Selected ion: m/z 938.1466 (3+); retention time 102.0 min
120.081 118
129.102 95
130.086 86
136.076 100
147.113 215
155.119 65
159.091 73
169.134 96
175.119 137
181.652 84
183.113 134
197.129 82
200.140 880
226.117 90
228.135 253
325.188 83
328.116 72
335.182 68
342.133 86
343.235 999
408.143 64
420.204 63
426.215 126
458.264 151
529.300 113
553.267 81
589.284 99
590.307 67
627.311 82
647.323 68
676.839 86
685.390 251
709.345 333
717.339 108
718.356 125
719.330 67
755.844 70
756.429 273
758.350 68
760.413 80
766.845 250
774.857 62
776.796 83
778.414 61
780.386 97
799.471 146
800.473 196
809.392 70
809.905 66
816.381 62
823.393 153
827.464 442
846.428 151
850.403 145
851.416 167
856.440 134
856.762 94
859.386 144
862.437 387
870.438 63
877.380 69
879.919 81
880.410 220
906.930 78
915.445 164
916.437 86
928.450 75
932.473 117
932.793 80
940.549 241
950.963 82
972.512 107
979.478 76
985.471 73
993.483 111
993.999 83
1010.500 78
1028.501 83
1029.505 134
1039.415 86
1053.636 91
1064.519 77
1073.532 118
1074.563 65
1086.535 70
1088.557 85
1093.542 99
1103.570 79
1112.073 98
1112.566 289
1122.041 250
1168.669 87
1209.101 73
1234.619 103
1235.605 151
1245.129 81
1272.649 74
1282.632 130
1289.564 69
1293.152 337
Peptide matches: no reliable match
Observed mass: 2811.418 Da

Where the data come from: Origin (species): Mycobacterium tuberculosis H37Rv. Digested with trypsin. Measurements were performed with Orbitrap Eclipse as the instrument.